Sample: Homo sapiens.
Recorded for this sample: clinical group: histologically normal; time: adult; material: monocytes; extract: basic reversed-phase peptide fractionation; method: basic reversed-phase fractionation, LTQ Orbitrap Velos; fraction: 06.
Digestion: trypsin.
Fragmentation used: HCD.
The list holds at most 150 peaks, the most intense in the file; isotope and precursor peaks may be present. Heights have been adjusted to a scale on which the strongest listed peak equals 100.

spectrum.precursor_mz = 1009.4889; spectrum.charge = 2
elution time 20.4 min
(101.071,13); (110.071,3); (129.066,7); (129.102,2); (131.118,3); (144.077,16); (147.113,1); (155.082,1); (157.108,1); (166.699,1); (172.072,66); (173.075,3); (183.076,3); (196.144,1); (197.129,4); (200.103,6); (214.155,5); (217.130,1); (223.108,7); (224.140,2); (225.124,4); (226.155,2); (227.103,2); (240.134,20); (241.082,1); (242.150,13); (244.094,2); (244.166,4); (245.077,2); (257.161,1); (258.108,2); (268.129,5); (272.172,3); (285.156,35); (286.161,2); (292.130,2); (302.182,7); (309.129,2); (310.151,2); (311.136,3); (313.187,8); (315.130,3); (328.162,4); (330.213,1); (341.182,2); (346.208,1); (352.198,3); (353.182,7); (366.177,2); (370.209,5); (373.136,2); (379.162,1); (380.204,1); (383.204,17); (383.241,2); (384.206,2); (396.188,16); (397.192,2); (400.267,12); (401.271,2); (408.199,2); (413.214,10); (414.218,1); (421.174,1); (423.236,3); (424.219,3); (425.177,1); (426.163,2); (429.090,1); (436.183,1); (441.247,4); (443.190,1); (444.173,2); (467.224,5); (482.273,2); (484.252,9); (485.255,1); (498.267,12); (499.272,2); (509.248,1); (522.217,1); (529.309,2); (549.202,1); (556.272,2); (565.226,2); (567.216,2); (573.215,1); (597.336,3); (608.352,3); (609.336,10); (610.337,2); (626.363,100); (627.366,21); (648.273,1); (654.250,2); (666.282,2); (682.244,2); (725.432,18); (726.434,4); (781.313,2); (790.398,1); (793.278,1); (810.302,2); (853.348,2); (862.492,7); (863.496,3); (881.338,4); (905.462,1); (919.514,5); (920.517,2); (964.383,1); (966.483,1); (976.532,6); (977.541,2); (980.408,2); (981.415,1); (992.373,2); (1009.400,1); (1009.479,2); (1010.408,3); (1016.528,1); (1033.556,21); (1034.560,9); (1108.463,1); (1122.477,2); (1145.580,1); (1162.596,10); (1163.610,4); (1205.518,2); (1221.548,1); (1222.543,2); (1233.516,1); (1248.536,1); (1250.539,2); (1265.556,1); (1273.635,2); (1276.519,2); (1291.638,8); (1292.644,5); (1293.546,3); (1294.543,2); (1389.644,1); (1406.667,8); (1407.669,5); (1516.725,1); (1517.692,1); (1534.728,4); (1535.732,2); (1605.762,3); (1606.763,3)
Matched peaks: {"147.113": "y1", "244.166": "y2", "400.267": "y3", "529.309": "y4", "626.363": "y5", "725.432": "y6", "862.492": "y7", "919.514": "y8", "976.532": "y9", "1033.556": "y10", "1162.596": "y11", "1291.638": "y12", "1406.667": "y13", "1534.728": "y14", "1605.762": "y15", "172.072": "b1", "285.156": "b2", "413.214": "b3", "484.252": "b4", "1293.546": "b12", "129.102": "y1-H2O", "226.155": "y2-H2O", "383.241": "y3-NH3", "608.352": "y5-H2O", "609.336": "y5-NH3", "1016.528": "y10-NH3", "1145.580": "y11-NH3", "1273.635": "y12-H2O", "1389.644": "y13-NH3", "1516.725": "y14-H2O", "1517.692": "y14-NH3", "268.129": "b2-NH3", "396.188": "b3-NH3", "467.224": "b4-NH3", "1276.519": "b12-NH3", "144.077": "a1", "257.161": "a2", "1265.556": "a12", "197.129": "int VP", "200.103": "int QA", "214.155": "int LQ-CO", "227.103": "int PE", "242.150": "int LQ", "244.094": "int QD", "245.077": "int DE", "309.129": "int GGGH", "313.187": "int LQA", "315.130": "int AQD", "328.162": "int QAQ", "373.136": "int QDE", "383.204": "int PER", "441.247": "int LQAQ", "443.190": "int QAQD", "444.173": "int AQDE", "482.273": "int VPER", "101.071": "imm. Q", "110.071": "imm. H", "173.075": "b1+i", "286.161": "b2+i", "384.206": "int PER+i", "397.192": "b3-NH3+i", "401.271": "y3+i", "414.218": "b3+i", "485.255": "b4+i", "610.337": "y5-NH3+i", "627.366": "y5+i", "726.434": "y6+i", "863.496": "y7+i", "920.517": "y8+i", "977.541": "y9+i", "1034.560": "y10+i", "1292.644": "y12+i", "1294.543": "b12+i", "1407.669": "y13+i", "1535.732": "y14+i", "1606.763": "y15+i"}
Candidates, best first:
1) (carb)-QLQAQDEEGGGHVPERPK (confidence 0.99)
Molecular formula: C83H132N28O31 | Monoisotopic mass: 2016.9613 Da | Precursor mass error: +0.9 ppm | Taxon: Homo sapiens | Neutral mass: 2016.963 Da | Residues whose order the peaks leave open: none